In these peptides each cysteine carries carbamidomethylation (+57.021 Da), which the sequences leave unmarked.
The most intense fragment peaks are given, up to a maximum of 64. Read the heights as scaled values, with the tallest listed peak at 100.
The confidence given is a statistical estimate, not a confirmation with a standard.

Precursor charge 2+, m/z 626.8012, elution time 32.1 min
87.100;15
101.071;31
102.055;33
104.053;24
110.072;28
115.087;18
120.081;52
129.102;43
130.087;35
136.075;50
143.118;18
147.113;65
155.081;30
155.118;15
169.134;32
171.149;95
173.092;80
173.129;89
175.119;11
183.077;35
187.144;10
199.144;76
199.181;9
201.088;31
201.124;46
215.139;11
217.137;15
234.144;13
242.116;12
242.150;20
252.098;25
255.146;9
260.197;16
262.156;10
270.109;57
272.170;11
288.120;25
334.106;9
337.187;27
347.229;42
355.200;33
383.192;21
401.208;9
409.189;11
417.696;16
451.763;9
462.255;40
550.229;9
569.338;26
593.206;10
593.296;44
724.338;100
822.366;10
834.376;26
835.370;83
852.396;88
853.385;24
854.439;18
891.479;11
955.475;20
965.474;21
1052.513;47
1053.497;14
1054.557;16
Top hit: EASIQMMDSLK (0.99)
PTMs: none | Precursor mass error: +3.1 ppm | Explained intensity: 58% | Cleavages seen: 9 of 10 | Source protein: O-acetylhomoserine aminocarboxypropyltransferase/cysteine synthase (ANACAC_00291, B0M9R8) | Protein positions: 352-362 | Neutral mass: 1251.588 Da | Order not shown by the fragments: E1-A2
What each peak is: Imm-Q 101.071 | a1 102.055 | Imm-M 104.053 | y1-18 129.102 | y1-17 130.087 | y1 147.113 | a2 173.092 | internal SI-28 173.129 | b2-18 183.077 | b2 201.088 | internal SI 201.124 | internal IQ 242.150 | y2 260.197 | b3-18 270.109 | b3 288.120 | internal MDS 334.106 | y3 347.229 | b4-18 383.192 | b4 401.208 | y7-18^2+ 417.696 | y4 462.255 | y5 593.296 | y6 724.338 | y7-17 835.370 | y7 852.396 | y8 965.474 | y9 1052.513

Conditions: Species listed for the study: Anaerostipes caccae and Pseudoramibacter alactolyticus. Mid-exponential cell pellets lysed by bead beating in deoxycholate/B-PER, TCA precipitation, reduction/alkylation, trypsin digestion, C18 tip cleanup; label-free nanoLC-MS/MS on Q Exactive, C18, positive mode, Top10 DDA. Sample details: material: cells; time: mid-exponential phase. Enzymatic digestion was performed using trypsin. Run on Q Exactive, fragmented with HCD.